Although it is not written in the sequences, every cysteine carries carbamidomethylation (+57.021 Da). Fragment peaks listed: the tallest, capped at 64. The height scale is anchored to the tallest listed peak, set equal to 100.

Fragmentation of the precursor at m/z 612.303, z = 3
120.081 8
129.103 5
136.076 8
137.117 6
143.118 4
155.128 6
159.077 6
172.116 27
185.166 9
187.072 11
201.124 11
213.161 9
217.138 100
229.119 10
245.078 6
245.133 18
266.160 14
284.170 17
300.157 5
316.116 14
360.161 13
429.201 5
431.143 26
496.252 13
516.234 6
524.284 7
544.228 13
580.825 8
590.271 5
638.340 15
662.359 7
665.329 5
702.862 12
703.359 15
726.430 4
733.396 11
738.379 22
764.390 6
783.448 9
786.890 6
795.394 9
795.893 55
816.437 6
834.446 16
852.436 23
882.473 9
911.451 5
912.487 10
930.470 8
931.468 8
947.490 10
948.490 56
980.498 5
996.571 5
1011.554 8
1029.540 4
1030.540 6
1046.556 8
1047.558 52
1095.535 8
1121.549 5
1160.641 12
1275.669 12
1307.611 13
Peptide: MLDAEDIVNTAR(+10.01)PDEK(+8.01) [confident]
Modifications: a heavy SILAC label on R12 and a heavy SILAC label on K16
Formula: C63[13C]12H125N15[15N]6O29S
Calculated mass: 1833.8897 Da
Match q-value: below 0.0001
Neutral mass: 1833.887 Da
Order taken from the database: P13-D14
Identified fragments:
  155.128 y1
  284.170 y2
  496.252 y4
  662.359 y5
  733.396 y6
  834.446 y7
  948.490 y8
  1047.558 y9
  524.284 y9²⁺
  1160.641 y10
  580.825 y10²⁺
  1275.669 y11
  638.340 y11²⁺
  702.862 y12²⁺
  738.379 y13²⁺
  795.893 y14²⁺
  852.436 y15²⁺
  245.133 b2
  360.161 b3
  137.117 y1-H2O
  266.160 y2-H2O
  816.437 y7-H2O
  931.468 y8-NH3
  1029.540 y9-H2O
  1030.540 y9-NH3
  786.890 y14-H2O²⁺
  217.138 a2
  159.077 int DA-CO
  185.166 int IV-CO
  187.072 int DA
  201.124 int LD-CO
  213.161 int IV
  229.119 int LD
  245.078 int ED
  300.157 int LDA
  316.116 int DAE
  429.201 int LDAE
  431.143 int DAED
  703.359 y12²⁺+i

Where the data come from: This sample is of Homo sapiens origin. The digesting enzyme was trypsin. Instrument: Orbitrap Fusion Lumos (fragmentation by HCD).